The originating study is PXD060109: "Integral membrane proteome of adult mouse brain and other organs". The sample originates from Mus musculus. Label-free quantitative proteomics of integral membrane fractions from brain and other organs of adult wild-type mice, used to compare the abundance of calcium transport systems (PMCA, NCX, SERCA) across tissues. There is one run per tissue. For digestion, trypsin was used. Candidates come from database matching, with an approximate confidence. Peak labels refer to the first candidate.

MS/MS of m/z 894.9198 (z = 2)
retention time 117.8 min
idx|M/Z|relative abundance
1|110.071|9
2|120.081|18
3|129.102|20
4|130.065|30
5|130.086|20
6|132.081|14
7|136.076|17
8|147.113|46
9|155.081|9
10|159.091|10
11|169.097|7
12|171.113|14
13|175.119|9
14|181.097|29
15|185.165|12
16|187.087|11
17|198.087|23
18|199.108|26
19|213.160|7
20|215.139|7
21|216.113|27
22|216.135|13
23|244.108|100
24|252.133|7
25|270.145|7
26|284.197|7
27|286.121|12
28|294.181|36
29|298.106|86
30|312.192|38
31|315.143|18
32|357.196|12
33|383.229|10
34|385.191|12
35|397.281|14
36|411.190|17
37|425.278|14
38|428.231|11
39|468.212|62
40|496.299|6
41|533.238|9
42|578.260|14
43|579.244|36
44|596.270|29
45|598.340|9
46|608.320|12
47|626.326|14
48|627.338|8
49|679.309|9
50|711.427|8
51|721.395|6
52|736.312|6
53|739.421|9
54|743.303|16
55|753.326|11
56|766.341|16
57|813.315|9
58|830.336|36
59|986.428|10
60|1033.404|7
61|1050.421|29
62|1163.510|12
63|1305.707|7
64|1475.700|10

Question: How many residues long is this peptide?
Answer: Residues: 16.

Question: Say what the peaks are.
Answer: y1-H2O+ (129.102) | y1-NH3+ (130.086) | imm. Y (136.076) | y1+ (147.113) | imm. W (159.091) | internal AP (169.097) | internal IG (171.113) | internal PT-H2O (181.097) | internal PT (199.108) | internal TL (215.139) | a2+ (216.113) | b2+ (244.108) | internal APT-H2O (252.133) | internal APT (270.145) | internal LIG (284.197) | internal PTL-H2O (294.181) | y2+ (298.106) | internal PTL (312.192) | b3+ (315.143) | internal APTL (383.229) | y3+ (411.190) | internal PTLI (425.278) | y4+ (468.212) | y5-NH3+ (579.244) | y5+ (596.270) | b6-H2O+ (608.320) | b6+ (626.326) | y6-CH4SO+ (679.309) | y6+ (743.303) | y7-CH4SO+ (766.341) | y7-NH3+ (813.315) | y7+ (830.336) | y9-CH4SO+ (986.428) | y9-NH3+ (1033.404) | y9+ (1050.421) | y10+ (1163.510)

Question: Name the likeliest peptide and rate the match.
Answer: GWAPTLIGYSM[Oxidation]QGLC[Trioxidation]K [strong]

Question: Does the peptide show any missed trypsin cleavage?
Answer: There are none.

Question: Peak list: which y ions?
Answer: y1, y2, y3, y4, y5, y6, y7, y9 and y10.

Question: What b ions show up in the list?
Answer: b2, b3 and b6.

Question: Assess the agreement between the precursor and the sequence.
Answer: The theoretical m/z is 894.9184, which gives an error of +1.6 ppm.